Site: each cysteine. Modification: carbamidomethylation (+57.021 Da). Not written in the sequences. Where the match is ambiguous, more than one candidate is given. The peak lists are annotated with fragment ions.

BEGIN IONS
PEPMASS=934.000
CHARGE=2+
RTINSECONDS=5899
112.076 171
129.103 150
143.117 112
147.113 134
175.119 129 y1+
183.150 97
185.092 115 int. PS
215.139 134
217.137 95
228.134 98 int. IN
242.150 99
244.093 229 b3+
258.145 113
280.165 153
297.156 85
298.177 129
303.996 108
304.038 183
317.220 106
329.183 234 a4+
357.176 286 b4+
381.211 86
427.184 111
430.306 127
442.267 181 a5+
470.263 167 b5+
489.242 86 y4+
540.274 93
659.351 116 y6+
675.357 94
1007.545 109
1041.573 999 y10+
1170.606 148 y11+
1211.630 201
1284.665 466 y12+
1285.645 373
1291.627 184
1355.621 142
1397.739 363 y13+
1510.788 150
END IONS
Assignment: GEGIIINEPSVVAVQADR (confidence 0.99)
Elemental formula: C80H135N23O28
Calculated mass: 1865.9847 Da
Cleavages seen: 9 of 17
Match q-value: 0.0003
Source protein: Cell shape-determining protein MreB (mreB, A0AAI8MQJ2)
Position in protein: 29-46
Organism: Helicobacter cinaedi
Measured neutral mass: 1865.985 Da
Order not shown by the fragments: G1-G3, P9-V12, A13-V14, Q15-D17

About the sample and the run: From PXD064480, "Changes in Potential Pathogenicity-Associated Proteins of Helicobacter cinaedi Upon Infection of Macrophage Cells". The origin of the sample is Helicobacter cinaedi CCUG 18818 = ATCC BAA-847. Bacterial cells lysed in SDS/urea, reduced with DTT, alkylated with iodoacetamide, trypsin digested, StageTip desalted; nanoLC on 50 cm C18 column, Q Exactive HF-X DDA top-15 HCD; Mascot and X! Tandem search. The sample: strain: ATCC BAA-847. Enzyme: trypsin.